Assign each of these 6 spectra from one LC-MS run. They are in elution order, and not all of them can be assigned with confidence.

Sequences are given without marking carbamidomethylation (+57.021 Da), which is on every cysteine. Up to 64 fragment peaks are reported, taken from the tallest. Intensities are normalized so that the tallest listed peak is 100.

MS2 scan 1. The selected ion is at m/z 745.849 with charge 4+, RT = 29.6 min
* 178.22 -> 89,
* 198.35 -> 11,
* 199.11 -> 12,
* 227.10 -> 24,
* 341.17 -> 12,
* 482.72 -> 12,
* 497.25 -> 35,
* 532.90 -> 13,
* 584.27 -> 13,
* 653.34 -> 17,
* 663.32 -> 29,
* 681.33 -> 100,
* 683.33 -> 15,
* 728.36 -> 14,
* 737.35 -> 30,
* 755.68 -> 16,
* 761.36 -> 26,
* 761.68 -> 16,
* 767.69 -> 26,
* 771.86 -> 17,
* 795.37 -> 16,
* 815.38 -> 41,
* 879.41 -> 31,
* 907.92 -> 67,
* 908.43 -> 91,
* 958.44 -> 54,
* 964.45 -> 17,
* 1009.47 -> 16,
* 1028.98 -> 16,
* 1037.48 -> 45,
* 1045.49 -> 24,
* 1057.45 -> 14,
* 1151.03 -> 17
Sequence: RPGGEPSPEGTTGQSYNQYSQRYHQR (confidence 90%)
Peak labels:
- b7, 681.33
- y14++ isotope, 908.43
- y14++, 907.92
- y15++, 958.44
- y17++, 1037.48
- y12++, 815.38
- b5, 497.25
- y13++, 879.41
- b7-H2O, 663.32
- b8-NH3, 761.36
- int EP, 227.10
- y11++, 771.86
- b10, 964.45
- y17-NH3++, 1028.98
- b7++, 341.17
- int EP-CO, 199.11
- b10++, 482.72

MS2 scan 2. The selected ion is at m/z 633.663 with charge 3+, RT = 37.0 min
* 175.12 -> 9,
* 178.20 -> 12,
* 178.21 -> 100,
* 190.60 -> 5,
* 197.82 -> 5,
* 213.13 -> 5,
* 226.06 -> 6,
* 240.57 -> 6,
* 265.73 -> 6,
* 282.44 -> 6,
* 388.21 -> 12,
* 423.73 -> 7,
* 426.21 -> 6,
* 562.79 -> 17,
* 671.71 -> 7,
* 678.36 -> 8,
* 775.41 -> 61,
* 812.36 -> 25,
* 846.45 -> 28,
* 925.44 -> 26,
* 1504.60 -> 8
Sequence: KGHESSADIKAPEGFAVR (confidence 90%)
Peak labels:
- y7, 775.41
- y8, 846.45
- b9, 925.44
- b8, 812.36
- b11++, 562.79
- y7++, 388.21
- y1, 175.12
- y6, 678.36
- y8++, 423.73

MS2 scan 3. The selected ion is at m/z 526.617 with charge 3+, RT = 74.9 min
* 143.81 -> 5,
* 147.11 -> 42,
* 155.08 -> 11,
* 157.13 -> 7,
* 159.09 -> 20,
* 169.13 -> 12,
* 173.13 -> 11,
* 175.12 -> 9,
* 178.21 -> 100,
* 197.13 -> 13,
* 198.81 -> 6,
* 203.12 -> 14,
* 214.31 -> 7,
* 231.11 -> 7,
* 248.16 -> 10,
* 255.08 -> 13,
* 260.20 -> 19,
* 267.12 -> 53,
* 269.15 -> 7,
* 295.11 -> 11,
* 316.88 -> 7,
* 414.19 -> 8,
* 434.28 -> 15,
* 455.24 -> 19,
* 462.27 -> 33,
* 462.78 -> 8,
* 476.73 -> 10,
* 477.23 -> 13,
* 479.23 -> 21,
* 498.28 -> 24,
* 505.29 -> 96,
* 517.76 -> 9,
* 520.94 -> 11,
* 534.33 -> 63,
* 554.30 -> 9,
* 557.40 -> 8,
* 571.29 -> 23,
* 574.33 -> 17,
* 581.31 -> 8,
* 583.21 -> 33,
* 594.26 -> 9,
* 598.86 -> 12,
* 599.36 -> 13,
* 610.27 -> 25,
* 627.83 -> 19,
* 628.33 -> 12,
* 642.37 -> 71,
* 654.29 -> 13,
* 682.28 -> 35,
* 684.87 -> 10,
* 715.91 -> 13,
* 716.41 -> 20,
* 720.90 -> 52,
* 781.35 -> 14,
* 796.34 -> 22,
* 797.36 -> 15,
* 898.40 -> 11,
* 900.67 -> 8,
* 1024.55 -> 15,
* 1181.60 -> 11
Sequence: M(ox)FSEPARADIALLK (confidence 99%)
Peak labels:
- p-CH4SO+++, 505.29
- y12++, 642.37
- y10++, 534.33
- a2, 267.12
- y1, 147.11
- y13++ isotope, 716.41
- y2, 260.20
- y13++, 715.91
- y11++ isotope, 599.36
- y11++, 598.86
- b2, 295.11
- p-NH3+++, 520.94
- y5, 557.40

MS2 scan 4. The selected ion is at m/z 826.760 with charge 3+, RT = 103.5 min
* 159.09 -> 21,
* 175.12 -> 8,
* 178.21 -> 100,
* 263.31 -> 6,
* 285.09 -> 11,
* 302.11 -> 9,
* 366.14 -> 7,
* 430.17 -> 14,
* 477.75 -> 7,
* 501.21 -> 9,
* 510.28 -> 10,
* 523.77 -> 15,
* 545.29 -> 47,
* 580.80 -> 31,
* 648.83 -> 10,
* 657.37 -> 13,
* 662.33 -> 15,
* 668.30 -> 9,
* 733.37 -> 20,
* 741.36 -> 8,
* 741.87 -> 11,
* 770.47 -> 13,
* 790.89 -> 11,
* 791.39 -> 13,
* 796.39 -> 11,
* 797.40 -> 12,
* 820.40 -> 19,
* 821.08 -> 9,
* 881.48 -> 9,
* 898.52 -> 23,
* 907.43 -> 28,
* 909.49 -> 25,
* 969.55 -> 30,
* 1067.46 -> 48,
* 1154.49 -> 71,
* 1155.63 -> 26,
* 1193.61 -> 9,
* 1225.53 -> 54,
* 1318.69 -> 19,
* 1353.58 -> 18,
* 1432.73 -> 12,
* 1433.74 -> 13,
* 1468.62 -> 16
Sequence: DGRPEIQLHNYWAQLTVGAGPR (confidence 90%)
Peak labels:
- b10++, 580.80
- y10, 969.55
- y11, 1155.63
- b8, 909.49
- y9, 898.52
- imm. W, 159.09
- y12, 1318.69
- b11++, 662.33
- b9++, 523.77
- y8, 770.47
- y13 isotope, 1433.74
- y7, 657.37
- b13++ isotope, 791.39
- y13, 1432.73
- b7, 796.39
- b13++, 790.89
- y9-NH3, 881.48
- p-NH3+++, 821.08
- y1, 175.12

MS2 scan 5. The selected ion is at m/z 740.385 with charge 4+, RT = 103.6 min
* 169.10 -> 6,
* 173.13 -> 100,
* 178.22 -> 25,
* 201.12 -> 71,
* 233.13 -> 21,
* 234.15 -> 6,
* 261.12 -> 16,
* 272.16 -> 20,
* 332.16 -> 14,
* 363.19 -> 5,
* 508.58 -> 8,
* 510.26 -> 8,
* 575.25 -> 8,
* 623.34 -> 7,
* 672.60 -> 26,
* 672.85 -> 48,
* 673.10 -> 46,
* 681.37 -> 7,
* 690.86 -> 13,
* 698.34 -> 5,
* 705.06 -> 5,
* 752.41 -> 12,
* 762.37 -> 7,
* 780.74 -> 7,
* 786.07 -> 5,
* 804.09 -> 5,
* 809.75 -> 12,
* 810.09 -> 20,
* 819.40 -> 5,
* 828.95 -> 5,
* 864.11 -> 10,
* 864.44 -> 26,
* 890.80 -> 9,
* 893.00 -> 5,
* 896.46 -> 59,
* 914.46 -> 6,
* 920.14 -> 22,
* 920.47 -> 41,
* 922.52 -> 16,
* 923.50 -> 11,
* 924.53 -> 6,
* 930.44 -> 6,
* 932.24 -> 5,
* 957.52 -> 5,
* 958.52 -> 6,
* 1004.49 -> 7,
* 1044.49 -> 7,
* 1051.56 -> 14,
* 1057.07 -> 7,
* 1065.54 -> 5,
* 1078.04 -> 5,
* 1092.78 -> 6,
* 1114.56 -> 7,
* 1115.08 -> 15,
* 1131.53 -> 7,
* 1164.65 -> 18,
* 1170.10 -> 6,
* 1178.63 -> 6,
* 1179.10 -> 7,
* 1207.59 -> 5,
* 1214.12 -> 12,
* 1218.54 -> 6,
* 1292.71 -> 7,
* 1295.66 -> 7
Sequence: SLAPYAQDAQEKLNHQLEGLAFQMKK (confidence 99%)
Peak labels:
- a2, 173.13
- b2, 201.12
- y23+++, 896.46
- y23++++ isotope, 672.85
- y23++++ 2nd isotope, 673.10
- y24+++ isotope, 920.47
- y23++++, 672.60
- y22+++ isotope, 864.44
- y24+++, 920.14
- int PY-CO, 233.13
- y21+++ isotope, 810.09
- b3, 272.16
- y10, 1164.65
- y8, 922.52
- int PY, 261.12
- y9, 1051.56
- int APY, 332.16
- y21++, 1214.12
- y21+++, 809.75
- y6, 752.41
- y22+++, 864.11
- int PYAQD, 575.25
- y5, 681.37
- y22++, 1295.66
- y18++, 1057.07
- y11, 1292.71
- y20++, 1178.63
- int AP, 169.10
- y20-NH3++, 1170.10
- y16++, 957.52
- y14++, 828.95
- y20+++, 786.07
- y15++, 893.00
- y18+++, 705.06
Another precursor seems to contribute: M(ox)FGSSVTDCSSNFCLFESK (3+), giving y2 234.15, y3 363.19, y4 510.26, y5 623.34, y7 930.44, y8 1044.49

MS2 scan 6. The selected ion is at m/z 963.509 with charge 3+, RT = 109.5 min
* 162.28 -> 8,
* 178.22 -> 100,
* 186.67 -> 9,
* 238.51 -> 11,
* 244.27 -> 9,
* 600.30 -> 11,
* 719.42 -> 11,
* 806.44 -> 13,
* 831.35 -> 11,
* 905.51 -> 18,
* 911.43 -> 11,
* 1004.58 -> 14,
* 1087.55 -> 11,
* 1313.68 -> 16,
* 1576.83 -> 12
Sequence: EKTGPMKEINLAPDSSSVVVSGLMVATK (confidence 60%)
Peak labels:
- y9, 905.51
- y10, 1004.58
- y8, 806.44
- y16, 1576.83
- y7, 719.42

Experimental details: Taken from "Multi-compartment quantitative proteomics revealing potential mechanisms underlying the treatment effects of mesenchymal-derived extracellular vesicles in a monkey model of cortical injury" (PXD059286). Species of origin: Macaca mulatta. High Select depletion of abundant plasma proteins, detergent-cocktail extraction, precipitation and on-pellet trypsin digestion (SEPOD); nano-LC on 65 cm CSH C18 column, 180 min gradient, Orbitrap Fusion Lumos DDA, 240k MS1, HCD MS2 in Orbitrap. Sample conditions: material: depleted plasma; health: cortical injury of primary motor cortex; time: 14 days after injury (before second infusion). The proteins had been digested by trypsin. Instrument: Orbitrap Fusion Lumos (fragmentation by HCD).